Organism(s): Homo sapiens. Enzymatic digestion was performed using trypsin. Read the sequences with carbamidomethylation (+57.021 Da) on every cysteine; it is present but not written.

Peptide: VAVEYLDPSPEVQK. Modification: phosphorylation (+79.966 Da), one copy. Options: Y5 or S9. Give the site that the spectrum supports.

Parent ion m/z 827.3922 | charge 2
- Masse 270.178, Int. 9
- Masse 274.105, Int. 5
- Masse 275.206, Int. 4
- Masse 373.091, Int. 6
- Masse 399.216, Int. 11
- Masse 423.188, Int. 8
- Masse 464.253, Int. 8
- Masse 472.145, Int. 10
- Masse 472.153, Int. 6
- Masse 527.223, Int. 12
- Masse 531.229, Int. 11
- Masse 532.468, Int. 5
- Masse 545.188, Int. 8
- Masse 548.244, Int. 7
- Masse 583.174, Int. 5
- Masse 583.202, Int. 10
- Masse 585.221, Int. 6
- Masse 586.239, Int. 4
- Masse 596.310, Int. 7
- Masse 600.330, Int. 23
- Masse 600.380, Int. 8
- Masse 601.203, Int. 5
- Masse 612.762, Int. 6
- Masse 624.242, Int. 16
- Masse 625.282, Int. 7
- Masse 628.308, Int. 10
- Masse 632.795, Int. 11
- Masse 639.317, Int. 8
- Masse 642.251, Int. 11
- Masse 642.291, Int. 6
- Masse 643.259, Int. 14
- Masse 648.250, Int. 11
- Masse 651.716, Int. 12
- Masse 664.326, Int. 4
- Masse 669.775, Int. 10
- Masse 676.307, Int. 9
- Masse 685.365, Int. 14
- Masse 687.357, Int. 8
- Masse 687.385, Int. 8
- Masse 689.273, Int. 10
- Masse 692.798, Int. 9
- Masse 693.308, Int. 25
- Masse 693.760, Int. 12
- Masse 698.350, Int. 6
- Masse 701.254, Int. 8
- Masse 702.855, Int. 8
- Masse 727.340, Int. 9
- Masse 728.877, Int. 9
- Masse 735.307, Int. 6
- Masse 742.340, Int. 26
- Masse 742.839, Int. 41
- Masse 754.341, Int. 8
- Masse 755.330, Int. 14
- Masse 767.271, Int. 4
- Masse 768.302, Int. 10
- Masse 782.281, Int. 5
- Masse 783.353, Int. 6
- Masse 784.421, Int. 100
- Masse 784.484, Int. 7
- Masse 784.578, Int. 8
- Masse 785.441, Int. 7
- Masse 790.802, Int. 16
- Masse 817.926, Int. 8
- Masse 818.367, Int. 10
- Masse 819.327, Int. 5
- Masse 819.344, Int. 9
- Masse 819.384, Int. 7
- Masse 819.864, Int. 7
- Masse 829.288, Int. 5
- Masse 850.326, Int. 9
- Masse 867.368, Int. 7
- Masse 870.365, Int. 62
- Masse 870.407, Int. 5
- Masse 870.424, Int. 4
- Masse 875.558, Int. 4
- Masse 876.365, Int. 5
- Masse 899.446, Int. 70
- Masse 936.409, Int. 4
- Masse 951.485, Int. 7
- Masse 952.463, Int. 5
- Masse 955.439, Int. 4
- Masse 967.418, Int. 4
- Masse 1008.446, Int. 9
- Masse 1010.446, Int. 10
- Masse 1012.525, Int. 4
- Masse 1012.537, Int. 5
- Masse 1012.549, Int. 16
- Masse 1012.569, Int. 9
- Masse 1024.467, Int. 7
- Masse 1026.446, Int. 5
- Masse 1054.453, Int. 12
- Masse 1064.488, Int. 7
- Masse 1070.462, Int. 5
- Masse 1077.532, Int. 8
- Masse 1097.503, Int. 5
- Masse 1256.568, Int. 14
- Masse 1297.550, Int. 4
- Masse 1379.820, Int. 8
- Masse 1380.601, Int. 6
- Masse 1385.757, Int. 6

The residue carrying it is Y5: VAVEY[Phospho]LDPSPEVQK. ion(s): y7 at 784.421, b7 at 870.365 and y8 at 899.446 | fits: Y5 | does not fit: S9.

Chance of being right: 0.99
Marked peaks: 270.178 (b3) | 472.145 (VEY[Phospho] internal) | 600.330 (y5) | 624.242 (b5-H2O) | 642.251 (b5) | 687.357 (y6) | 692.798 (y11^2) | 727.340 (a6) | 742.340 (y12^2) | 742.839 (y12^2 isotope) | 755.330 (b6) | 784.421 (y7) | 870.365 (b7) | 899.446 (y8) | 967.418 (b8) | 1012.525 (y9) | 1026.446 (a9) | 1054.453 (b9)